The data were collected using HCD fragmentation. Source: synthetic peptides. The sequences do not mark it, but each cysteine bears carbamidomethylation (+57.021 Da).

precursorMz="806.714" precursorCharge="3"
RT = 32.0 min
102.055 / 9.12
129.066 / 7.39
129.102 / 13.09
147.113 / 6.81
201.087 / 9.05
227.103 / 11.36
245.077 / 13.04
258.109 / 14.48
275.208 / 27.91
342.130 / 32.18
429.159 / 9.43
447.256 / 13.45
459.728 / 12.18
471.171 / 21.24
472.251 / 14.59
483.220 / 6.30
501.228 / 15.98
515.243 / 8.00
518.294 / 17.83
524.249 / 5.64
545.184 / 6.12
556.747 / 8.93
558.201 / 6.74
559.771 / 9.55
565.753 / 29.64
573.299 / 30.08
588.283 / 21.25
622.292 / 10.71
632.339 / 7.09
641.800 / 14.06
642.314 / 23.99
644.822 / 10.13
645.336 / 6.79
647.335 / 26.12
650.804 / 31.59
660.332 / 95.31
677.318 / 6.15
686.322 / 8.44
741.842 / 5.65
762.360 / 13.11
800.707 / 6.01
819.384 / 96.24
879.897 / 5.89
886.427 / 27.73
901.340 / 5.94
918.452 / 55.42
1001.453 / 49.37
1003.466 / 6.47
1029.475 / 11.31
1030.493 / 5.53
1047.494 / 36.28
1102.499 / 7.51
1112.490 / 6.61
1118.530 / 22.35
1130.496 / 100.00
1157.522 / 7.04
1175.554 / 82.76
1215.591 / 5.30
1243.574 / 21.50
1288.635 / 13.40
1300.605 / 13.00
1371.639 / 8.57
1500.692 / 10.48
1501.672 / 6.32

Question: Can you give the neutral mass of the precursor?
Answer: Computed: 2417.120 Da. Method: (m/z − 1.00728) × 3.

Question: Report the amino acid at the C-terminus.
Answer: K, lysine.

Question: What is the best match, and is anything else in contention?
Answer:
1. RDSLTSPEDELGAEVGDEAGDKK	99%

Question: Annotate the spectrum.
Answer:
- 147.113: y_1
- 275.208: y_2
- 447.256: y_4
- 518.294: y_5
- 647.335: y_6
- 762.360: y_7
- 819.384: y_8
- 918.452: y_9
- 459.728: y_9(2+)
- 1047.494: y_10
- 524.249: y_10(2+)
- 1118.530: y_11
- 559.771: y_11(2+)
- 1175.554: y_12
- 588.283: y_12(2+)
- 1288.635: y_13
- 644.822: y_13(2+)
- 879.897: y_17(2+)
- 1030.493: y_20(2+)
- 472.251: b_4
- 573.299: b_5
- 660.332: b_6
- 886.427: b_8
- 1001.453: b_9
- 501.228: b_9(2+)
- 1130.496: b_10
- 565.753: b_10(2+)
- 1243.574: b_11
- 622.292: b_11(2+)
- 1300.605: b_12
- 650.804: b_12(2+)
- 1371.639: b_13
- 686.322: b_13(2+)
- 1500.692: b_14
- 129.102: y_1-H2O
- 1029.475: y_10-H2O
- 515.243: y_10-H2O(2+)
- 642.314: b_6-H2O
- 1112.490: b_10-H2O
- 556.747: b_10-H2O(2+)
- 641.800: b_12-H2O(2+)
- 677.318: b_13-H2O(2+)
- 741.842: b_14-H2O(2+)
- 632.339: a_6
- 1102.499: a_10
- 1215.591: a_11
- 800.707: prec-H2O(3+)
- 129.066: GA internal
- 201.087: AE internal
- 227.103: PE internal
- 245.077: ED internal
- 258.109: GAE internal
- 342.130: PED internal
- 429.159: SPED internal
- 471.171: PEDE internal
- 102.055: Imm-E